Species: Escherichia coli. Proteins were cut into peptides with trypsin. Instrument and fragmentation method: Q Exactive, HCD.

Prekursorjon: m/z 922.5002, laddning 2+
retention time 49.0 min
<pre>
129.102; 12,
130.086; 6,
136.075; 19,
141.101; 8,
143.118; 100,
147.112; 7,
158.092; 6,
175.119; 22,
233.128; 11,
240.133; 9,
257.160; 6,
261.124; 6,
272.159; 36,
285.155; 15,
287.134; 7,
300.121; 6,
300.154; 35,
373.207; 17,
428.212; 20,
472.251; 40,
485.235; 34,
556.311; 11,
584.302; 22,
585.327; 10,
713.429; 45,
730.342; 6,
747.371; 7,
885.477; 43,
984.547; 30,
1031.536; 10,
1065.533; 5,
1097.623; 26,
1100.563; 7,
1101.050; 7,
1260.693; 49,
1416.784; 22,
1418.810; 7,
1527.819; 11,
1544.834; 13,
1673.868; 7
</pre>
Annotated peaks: 175.119 y1; 472.251 y4; 585.327 y5; 713.429 y6; 885.477 y8; 984.547 y9; 1097.623 y10; 1260.693 y11; 1416.784 y13; 1544.834 y14; 1673.868 y15; 300.154 b2; 428.212 b3; 485.235 b4; 584.302 b5; 747.371 b6; 158.092 y1-NH3; 287.134 y2-NH3; 1527.819 y14-NH3; 730.342 b6-NH3; 143.118 a1; 272.159 a2; 556.311 a5; 285.155 int QGV; 136.075 Y immonium
Putative peptide: [+57.0215]-IEQGVYLVGDKLPAER (85%); else none of these (15%)
Mods: carbamidomethylation on the N-terminus; Formula: C82H134N22O26; Explained intensity: 84%; Bonds covered: 12 of 15; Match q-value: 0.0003